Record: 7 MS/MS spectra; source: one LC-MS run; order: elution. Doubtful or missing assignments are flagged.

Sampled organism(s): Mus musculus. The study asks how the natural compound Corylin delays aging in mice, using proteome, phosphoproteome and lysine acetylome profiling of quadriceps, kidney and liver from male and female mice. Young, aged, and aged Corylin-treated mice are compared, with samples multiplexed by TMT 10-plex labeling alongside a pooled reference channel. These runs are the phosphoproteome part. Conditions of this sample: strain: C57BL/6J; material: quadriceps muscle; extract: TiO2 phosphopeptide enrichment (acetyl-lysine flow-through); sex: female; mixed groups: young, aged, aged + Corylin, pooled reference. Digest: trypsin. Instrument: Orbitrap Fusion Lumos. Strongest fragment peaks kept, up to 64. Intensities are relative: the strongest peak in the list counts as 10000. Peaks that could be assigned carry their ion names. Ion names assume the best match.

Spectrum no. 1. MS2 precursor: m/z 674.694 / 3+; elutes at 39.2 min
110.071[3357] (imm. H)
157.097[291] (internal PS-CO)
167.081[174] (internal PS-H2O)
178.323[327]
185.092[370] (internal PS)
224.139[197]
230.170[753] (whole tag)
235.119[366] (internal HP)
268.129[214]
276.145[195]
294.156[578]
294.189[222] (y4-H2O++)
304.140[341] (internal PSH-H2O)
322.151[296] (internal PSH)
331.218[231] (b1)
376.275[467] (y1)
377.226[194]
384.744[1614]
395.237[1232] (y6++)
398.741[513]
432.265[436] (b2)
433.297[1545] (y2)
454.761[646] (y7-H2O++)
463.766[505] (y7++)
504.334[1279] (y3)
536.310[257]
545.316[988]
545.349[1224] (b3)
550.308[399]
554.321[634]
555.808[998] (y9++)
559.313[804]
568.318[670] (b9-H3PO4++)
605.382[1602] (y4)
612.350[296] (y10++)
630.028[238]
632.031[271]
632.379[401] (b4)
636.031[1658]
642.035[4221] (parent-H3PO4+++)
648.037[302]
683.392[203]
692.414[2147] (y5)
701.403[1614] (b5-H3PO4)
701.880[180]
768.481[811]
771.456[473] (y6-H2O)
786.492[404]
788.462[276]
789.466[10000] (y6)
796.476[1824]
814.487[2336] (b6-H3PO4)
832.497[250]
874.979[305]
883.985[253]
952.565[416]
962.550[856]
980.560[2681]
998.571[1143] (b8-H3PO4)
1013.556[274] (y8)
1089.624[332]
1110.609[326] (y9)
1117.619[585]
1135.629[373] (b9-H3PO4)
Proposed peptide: [+229.1629]-TTLSS[+79.9663]IPSHPSTAGK[+229.1629] - 98%
Chemical formula: C79[13C]8H147N20[15N]2O30P
Explained intensity: 68%
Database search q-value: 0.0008
Measured neutral mass: 2021.060 Da
Peptide ends: one end was not made by the enzyme

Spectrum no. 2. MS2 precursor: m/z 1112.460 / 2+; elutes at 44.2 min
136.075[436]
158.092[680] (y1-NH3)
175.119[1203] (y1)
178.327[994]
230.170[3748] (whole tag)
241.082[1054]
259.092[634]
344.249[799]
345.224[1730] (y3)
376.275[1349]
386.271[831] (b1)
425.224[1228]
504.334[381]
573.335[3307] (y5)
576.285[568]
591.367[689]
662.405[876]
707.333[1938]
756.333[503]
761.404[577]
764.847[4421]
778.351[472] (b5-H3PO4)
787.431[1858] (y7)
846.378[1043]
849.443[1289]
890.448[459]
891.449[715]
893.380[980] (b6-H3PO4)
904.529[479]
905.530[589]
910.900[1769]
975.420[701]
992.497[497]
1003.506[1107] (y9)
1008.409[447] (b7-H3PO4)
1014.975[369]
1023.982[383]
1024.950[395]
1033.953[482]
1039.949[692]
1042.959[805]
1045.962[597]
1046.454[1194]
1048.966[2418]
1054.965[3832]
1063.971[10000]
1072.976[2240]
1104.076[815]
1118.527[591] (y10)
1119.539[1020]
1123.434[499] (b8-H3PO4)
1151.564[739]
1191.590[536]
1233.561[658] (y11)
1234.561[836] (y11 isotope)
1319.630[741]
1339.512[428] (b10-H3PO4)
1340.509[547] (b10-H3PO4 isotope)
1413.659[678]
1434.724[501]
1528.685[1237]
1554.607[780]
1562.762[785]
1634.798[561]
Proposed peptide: [+229.1629]-RC[+45.9877]SSS[+79.9663]DDDTDVDVEGLR - 50% / [+229.1629]-RC[+45.9877]S[+79.9663]SSDDDTDVDVEGLR - 25% / [+229.1629]-RC[+45.9877]SS[+79.9663]SDDDTDVDVEGLR - 20%
Positional isomers that this scan does not fully resolve.
Measured neutral mass: 2222.905 Da

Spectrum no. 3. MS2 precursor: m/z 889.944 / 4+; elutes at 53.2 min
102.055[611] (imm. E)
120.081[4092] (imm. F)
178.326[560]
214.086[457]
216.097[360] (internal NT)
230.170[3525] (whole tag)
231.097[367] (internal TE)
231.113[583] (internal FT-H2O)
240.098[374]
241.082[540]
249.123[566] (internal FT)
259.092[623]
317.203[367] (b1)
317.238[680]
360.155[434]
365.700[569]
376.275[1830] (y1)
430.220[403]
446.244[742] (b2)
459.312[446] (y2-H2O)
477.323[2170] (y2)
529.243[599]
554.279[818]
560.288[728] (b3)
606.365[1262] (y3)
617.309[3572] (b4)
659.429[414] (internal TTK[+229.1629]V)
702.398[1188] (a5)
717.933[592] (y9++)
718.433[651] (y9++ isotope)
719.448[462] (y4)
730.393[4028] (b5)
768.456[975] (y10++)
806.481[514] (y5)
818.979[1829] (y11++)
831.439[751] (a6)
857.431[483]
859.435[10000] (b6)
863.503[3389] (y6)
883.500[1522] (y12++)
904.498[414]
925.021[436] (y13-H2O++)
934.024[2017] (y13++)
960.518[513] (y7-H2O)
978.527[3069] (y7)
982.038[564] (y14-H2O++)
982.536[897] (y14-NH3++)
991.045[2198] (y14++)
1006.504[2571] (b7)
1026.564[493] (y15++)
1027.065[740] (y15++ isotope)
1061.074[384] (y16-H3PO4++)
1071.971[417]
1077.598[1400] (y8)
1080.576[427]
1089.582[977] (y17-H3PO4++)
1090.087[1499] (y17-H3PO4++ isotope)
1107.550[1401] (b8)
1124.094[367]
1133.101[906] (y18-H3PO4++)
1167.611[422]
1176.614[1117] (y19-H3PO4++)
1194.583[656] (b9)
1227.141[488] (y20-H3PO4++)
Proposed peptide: [+229.1629]-SENGLEFTSSGS[+79.9663]ANTETTK[+229.1629]VN[+0.9840]GSLETK[+229.1629] - 90%
Chemical formula: C138[13C]12H246N34[15N]3O59P
Explained intensity: 89%
Measured neutral mass: 3555.747 Da

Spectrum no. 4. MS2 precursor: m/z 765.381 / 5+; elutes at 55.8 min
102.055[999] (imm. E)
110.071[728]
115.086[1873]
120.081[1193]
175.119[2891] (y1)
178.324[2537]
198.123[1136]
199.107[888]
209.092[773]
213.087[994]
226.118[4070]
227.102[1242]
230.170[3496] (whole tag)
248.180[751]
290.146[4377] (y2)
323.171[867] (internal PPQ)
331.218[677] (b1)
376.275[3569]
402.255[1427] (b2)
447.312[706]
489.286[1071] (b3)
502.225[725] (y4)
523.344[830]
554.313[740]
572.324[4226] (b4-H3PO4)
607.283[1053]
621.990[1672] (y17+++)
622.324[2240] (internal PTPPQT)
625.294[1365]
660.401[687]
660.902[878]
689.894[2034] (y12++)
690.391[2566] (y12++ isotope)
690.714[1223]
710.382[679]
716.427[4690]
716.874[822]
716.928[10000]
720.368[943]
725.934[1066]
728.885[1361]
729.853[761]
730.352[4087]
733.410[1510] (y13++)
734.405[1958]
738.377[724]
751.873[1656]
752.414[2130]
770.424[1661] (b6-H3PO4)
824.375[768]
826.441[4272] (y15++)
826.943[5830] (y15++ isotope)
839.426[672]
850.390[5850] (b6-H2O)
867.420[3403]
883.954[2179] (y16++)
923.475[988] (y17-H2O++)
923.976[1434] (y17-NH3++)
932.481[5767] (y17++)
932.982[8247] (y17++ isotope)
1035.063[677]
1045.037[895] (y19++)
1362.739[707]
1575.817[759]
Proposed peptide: [+229.1629]-TAST[+79.9663]PTPPQTGGSLEPQPN[+0.9840]GESPQVAVIIRPDDR - 90%
Chemical formula: C157[13C]4H262N44[15N]O60P
Explained intensity: 51%
Measured neutral mass: 3821.869 Da

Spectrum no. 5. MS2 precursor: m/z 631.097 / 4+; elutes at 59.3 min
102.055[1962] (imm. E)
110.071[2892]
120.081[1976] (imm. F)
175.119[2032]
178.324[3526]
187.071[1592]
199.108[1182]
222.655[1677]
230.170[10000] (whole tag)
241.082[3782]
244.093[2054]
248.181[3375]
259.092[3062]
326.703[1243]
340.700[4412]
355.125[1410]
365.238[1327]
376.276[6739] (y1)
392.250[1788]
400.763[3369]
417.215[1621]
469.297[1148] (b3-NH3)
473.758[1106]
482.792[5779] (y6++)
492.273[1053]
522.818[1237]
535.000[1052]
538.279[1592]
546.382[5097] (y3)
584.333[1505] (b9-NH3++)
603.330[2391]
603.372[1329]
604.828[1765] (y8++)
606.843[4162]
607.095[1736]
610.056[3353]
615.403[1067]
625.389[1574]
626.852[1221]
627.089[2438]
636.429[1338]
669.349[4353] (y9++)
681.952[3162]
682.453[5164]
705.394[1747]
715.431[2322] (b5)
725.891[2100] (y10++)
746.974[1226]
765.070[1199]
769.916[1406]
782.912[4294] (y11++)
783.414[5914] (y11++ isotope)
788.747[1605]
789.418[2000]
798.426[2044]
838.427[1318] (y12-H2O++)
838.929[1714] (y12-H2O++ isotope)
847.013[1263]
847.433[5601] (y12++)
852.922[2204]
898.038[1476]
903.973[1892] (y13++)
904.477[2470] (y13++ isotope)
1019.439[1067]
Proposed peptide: K[+229.1629]AGTQIENIEEDFRDGLK[+229.1629] - 95% / [+229.1629]-KAGTQIENIEEDFRDGLK[+229.1629] - 5%
Positional isomers that this scan does not fully resolve.
Chemical formula: C104[13C]8H183N27[15N]2O36
Explained intensity: 42%
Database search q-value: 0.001
Measured neutral mass: 2520.359 Da

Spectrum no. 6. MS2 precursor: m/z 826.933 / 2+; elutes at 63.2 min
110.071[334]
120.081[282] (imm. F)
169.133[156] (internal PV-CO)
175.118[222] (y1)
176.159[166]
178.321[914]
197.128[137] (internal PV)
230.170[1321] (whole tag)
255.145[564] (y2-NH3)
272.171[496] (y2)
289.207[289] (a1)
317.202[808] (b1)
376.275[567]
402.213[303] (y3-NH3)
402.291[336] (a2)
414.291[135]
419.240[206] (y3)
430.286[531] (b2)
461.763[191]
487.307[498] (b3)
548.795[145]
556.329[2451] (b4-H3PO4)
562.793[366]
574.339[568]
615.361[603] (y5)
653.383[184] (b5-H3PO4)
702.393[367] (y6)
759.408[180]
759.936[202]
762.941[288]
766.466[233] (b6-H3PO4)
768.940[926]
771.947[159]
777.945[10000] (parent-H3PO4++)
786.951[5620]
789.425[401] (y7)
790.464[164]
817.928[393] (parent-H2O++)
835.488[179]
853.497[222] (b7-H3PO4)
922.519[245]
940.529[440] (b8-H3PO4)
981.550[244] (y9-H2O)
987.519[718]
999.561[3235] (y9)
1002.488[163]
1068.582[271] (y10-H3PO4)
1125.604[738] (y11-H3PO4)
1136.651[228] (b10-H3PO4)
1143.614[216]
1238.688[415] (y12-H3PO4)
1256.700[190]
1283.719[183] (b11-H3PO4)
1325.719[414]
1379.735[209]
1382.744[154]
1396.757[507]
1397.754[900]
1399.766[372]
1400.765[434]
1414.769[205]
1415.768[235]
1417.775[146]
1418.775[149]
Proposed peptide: [+229.1629]-SLGS[+79.9663]PLSSPVFPR - 99%
Chemical formula: C69[13C]4H119N17[15N]O23P
Explained intensity: 62%
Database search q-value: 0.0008
Measured neutral mass: 1651.851 Da
Peptide ends: one end was not made by the enzyme

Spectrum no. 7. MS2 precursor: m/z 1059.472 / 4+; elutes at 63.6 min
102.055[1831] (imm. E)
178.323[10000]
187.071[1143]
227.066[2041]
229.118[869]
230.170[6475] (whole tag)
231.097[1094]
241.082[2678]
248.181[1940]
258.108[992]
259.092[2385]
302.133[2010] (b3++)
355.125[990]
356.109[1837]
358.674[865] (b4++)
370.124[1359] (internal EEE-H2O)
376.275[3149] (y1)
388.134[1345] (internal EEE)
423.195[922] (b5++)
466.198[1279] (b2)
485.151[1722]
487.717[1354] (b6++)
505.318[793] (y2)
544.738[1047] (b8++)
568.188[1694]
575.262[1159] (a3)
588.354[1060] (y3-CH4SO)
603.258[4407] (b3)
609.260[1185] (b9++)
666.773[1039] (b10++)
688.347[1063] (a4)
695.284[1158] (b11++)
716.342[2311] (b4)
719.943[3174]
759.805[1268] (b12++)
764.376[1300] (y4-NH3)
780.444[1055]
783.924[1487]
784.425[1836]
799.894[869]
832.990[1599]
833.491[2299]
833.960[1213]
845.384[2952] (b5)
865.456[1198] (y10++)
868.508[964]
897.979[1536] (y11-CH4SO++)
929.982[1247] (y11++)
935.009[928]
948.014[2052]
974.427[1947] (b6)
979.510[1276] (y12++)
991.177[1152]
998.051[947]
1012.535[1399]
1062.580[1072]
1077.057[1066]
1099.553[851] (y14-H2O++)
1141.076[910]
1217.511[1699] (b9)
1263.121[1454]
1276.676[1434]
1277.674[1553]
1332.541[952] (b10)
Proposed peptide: [+229.1629]-SC[+45.9877]HLEEGGEN[+0.9840]GEEGGEEEEVEVSFEEK[+229.1629]EM[+15.9949]EK[+229.1629] - 99%
Chemical formula: C166[13C]12H275N38[15N]3O71S3
Explained intensity: 47%
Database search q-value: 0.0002
Measured neutral mass: 4233.859 Da